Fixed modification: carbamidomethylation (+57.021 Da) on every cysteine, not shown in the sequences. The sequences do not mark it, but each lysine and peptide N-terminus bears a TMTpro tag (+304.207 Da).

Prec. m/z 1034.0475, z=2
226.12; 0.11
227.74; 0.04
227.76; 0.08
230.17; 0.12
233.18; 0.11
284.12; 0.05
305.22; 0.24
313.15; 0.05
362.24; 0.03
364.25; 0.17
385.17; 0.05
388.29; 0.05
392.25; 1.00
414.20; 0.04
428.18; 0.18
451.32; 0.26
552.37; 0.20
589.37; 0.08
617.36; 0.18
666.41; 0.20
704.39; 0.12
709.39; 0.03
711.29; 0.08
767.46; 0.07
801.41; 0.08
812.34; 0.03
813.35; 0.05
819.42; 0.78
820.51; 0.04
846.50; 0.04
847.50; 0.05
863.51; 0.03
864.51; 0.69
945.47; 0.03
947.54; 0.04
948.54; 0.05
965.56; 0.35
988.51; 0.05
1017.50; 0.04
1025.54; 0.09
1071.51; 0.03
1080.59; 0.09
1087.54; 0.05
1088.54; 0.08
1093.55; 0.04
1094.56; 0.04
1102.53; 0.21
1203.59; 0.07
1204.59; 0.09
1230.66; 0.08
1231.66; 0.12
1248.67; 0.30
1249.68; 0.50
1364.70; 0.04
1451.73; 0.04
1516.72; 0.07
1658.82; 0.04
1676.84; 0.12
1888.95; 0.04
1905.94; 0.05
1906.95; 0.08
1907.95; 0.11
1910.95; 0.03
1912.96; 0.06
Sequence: SPQSDPADTPTNTK
Est. probability: 99%
Theoretical neutral mass: 2066.0777 Da
Precursor mass error: +1.3 ppm
Explained intensity: 73%
Bond coverage: 11 of 13
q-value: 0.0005
Protein match: Proliferation marker protein Ki-67 (MKI67, P46013)
Taxon: Homo sapiens
Order not fixed by the main ion series: P2-Q3, P6-A7
Peak labels:
226.12; 0.11 <PQ internal>
227.74; 0.04 <?>
227.76; 0.08 <?>
230.17; 0.12 <?>
233.18; 0.11 <?>
284.12; 0.05 <DPA internal>
305.22; 0.24 <intact tag>
313.15; 0.05 <PQS internal>
362.24; 0.03 <?>
364.25; 0.17 <a_1>
385.17; 0.05 <PADT internal>
388.29; 0.05 <?>
392.25; 1.00 <b_1>
414.20; 0.04 <TPTN internal>
428.18; 0.18 <PQSD internal>
451.32; 0.26 <y_1>
552.37; 0.20 <y_2>
589.37; 0.08 <a_3>
617.36; 0.18 <b_3>
666.41; 0.20 <y_3>
704.39; 0.12 <b_4>
709.39; 0.03 <?>
711.29; 0.08 <?>
767.46; 0.07 <y_4>
801.41; 0.08 <b_5-H2O>
812.34; 0.03 <?>
813.35; 0.05 <?>
819.42; 0.78 <b_5>
820.51; 0.04 <?>
846.50; 0.04 <y_5-H2O>
847.50; 0.05 <?>
863.51; 0.03 <?>
864.51; 0.69 <y_5>
945.47; 0.03 <?>
947.54; 0.04 <y_6-H2O>
948.54; 0.05 <y_6-NH3>
965.56; 0.35 <y_6>
988.51; 0.05 <?>
1017.50; 0.04 <?>
1025.54; 0.09 <parent-NH3++>
1071.51; 0.03 <?>
1080.59; 0.09 <y_7>
1087.54; 0.05 <?>
1088.54; 0.08 <?>
1093.55; 0.04 <?>
1094.56; 0.04 <?>
1102.53; 0.21 <b_8>
1203.59; 0.07 <b_9>
1204.59; 0.09 <b_9 isotope>
1230.66; 0.08 <y_9-H2O>
1231.66; 0.12 <y_9-NH3>
1248.67; 0.30 <y_9>
1249.68; 0.50 <?>
1364.70; 0.04 <?>
1451.73; 0.04 <?>
1516.72; 0.07 <?>
1658.82; 0.04 <y_13-NH3>
1676.84; 0.12 <?>
1888.95; 0.04 <?>
1905.94; 0.05 <?>
1906.95; 0.08 <?>
1907.95; 0.11 <?>
1910.95; 0.03 <?>
1912.96; 0.06 <?>

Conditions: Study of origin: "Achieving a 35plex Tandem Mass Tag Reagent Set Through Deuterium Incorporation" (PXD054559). Sample organism: Homo sapiens. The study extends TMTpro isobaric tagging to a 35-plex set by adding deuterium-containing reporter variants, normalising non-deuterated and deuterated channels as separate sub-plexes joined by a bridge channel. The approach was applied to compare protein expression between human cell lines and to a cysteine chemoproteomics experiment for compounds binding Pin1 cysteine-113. Experimental condition: material: cells. Digestion of the proteins employed trypsin. These are HCD spectra.